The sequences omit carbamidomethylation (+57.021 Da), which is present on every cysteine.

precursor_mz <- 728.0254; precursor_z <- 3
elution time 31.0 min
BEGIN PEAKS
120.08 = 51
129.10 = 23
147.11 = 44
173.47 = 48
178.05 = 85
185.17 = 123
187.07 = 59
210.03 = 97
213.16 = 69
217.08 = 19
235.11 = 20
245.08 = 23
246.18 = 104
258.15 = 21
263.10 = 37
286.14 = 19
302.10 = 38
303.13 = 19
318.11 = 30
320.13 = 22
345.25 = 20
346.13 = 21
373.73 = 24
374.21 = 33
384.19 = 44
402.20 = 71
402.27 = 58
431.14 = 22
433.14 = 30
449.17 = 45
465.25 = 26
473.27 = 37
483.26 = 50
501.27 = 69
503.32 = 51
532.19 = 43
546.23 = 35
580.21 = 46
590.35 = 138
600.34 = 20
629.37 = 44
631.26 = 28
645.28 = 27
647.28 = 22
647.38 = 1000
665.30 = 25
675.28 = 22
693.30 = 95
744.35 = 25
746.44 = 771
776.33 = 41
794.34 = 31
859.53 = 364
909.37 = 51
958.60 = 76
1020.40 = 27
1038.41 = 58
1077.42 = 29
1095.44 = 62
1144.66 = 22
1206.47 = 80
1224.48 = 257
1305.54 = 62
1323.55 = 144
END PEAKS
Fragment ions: y1 +K 147.11 | y2 +V 246.18 | y3 +V 345.25 | y4 +G 402.27 | y5 +T 503.32 | y6 +S 590.35 | y7 +G 647.38 | y8 +V 746.44 | y8++ 373.73 | y9 +I 859.53 | y10 +V 958.60 | y12 +GE 1144.66 | b2 +FD 263.10 | b3 +G 320.13 | b4 +E 449.17 | b5 +M 580.21 | b6 +L 693.30 | b7 +T 794.34 | b8 +D 909.37 | b9 +E 1038.41 | b10 +G 1095.44 | b11 +E 1224.48 | b12 +V 1323.55 | y1-H2O 129.10 | y7-H2O 629.37 | b6-H2O 675.28 | b7-H2O 776.33 | b9-H2O 1020.40 | b10-H2O 1077.42 | b11-H2O 1206.47 | b12-H2O 1305.54 | a2 235.11 | a6 665.30 | int VI-CO 185.17 | int GE 187.07 | int VI 213.16 | int TD 217.08 | int DE 245.08 | int TGV 258.15 | int GEV 286.14 | int DGE 302.10 | int GSTG 303.13 | int GEM 318.11 | int TDE 346.13 | int DEGE 431.14 | int DGEM 433.14 | F immonium 120.08
Ranking:
  FDGEMLTDEGEVIVGSTGVVK, 99%
Theoretical neutral mass: 2181.0511 Da | Explained intensity: 85% | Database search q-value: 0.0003 | Order not fixed by the main ion series: F1-D2

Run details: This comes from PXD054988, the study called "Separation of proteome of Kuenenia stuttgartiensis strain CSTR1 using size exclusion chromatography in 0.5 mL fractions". Origin (species): Candidatus Kuenenia stuttgartensis. French press lysis, SEC (Superdex 200, 100 mM ammonium bicarbonate), GAPDH internal standard, DTT/IAA, trypsin digestion, C18 desalting, nano-LC-MS/MS on Orbitrap Fusion, 60 min gradient. Sample conditions: run type: fraction series; strain: CSTR1; material: cell extract; extract: size exclusion fraction F3 (0.5 mL); fraction: F3. Proteins were digested with trypsin. The instrument was Orbitrap Fusion, and the fragmentation method was HCD.